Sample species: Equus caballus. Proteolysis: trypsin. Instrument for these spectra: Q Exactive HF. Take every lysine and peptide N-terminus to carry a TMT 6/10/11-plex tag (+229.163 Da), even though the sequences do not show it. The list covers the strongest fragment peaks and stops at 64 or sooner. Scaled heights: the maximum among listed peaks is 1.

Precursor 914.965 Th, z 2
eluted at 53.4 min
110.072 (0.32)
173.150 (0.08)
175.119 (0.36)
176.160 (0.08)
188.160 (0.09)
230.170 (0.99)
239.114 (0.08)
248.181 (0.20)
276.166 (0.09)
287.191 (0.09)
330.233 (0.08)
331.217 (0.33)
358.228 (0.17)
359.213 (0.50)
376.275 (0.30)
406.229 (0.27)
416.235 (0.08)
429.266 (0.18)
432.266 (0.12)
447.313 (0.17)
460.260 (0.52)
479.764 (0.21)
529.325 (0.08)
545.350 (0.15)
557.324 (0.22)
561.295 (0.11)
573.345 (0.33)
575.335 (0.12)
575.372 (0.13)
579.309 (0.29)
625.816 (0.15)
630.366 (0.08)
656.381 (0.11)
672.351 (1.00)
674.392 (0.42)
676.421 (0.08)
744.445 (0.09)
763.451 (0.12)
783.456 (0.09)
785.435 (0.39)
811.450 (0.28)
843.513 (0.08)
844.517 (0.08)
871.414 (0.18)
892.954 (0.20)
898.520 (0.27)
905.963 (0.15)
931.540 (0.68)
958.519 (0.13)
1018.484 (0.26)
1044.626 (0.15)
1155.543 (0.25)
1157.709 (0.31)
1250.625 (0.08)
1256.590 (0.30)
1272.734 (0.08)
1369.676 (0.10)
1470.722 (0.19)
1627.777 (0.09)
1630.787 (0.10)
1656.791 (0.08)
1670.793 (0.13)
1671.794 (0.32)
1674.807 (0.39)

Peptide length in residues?
13 residues.

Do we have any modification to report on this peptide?
No reportable modification.

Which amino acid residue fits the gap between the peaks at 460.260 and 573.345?
Delta = 113.085; match: leucine or isoleucine (L/I) (residue mass 113.084).

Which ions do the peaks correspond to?
- y1 +R, 175.12
- y2 +T, 276.17
- y5 +TTT, 579.31
- y7 +YE, 871.41
- y8 +F, 1018.48
- y9 +H, 1155.54
- y10 +T, 1256.59
- y11 +I, 1369.68
- y12 +T, 1470.72
- b1 +E, 359.21
- b2 +T, 460.26
- b3 +I, 573.35
- b4 +T, 674.39
- b5 +H, 811.45
- b6 +F, 958.52
- b6(2+), 479.76
- b7(2+) +Y, 561.30
- b8 +E, 1250.63
- b8(2+), 625.82
- b4-H2O, 656.38
- a1, 331.22
- a2, 432.27
- a3, 545.35
- a5, 783.46
- prec-H2O(2+), 905.96
- int. TH, 239.11
- H immonium, 110.07
- cleaved tag, 230.17

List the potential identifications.
ETITHFYETTTTR (confidence 99%)

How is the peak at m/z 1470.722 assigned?
For m/z 1470.722, the assignment is y12: the last 12 residues (TITHFYETTTTR), charge 1+.